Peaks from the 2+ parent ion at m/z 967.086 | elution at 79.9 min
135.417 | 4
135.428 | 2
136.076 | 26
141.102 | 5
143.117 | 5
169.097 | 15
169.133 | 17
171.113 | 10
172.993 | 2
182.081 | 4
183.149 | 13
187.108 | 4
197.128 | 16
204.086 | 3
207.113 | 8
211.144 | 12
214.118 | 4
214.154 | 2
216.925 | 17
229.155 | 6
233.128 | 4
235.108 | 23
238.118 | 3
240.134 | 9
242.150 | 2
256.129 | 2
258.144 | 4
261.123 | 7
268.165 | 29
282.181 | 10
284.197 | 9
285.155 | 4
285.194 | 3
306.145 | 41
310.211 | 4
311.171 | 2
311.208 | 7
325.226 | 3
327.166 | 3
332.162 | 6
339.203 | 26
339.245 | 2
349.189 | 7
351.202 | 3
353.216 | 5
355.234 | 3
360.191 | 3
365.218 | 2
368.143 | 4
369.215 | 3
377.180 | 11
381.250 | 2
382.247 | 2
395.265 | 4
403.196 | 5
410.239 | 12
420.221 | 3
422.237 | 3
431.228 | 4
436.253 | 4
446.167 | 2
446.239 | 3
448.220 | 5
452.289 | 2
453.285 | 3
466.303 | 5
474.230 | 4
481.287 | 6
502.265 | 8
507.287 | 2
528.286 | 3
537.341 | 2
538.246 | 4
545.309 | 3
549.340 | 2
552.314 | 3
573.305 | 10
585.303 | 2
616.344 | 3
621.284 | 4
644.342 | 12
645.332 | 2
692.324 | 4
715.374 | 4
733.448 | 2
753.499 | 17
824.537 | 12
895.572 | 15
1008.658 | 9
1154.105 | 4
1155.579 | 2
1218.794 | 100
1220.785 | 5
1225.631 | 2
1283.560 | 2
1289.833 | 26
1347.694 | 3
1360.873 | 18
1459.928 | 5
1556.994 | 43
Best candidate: YAAAPVAAPILAAPAARLLL
Estimated confidence: 99%
Elemental formula: C92H153N23O22; Explained intensity: 72%; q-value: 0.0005; Protein match: Uncharacterized protein (HERILL_LOCUS5691, A0A7R8ULH2); Organism: Hermetia illucens; Precursor neutral mass: 1932.157 Da
Labelled peaks:
136.08,imm Y
141.10,int AP-CO
143.12,int VA-CO
169.10,int AP
169.13,int PV-CO
171.11,int VA
183.15,int PI-CO
197.13,int PV
207.11,a2
211.14,int PI
214.12,int AAA
235.11,b2
240.13,int AAP
242.15,int VAA
268.17,int APV
282.18,int API
306.15,b3
311.17,int AAAP
339.20,int AAPV
349.19,a4
353.22,int AAPI
377.18,b4
395.27,int APIL
436.25,int PVAAP
446.24,a5
466.30,int PILAA
474.23,b5
545.31,a6
549.34,int PVAAPI
573.31,b6
616.34,a7
644.34,b7
715.37,b8
753.50,y7
824.54,y8
895.57,y9
1008.66,y10
1218.79,y12
1289.83,y13
1360.87,y14
1459.93,y15
1556.99,y16

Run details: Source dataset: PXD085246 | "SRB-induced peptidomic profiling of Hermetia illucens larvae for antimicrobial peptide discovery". Organism of origin: Hermetia illucens. The sample: material: whole larvae; time: fifth-instar larvae, 24 h after challenge; treatment: untreated control; extract: 8 M urea lysate, ultrafiltration filtrate (peptides). Data were acquired on peptides that had not been treated with a protease. Precursors were fragmented using HCD; instrument: Q Exactive HF-X.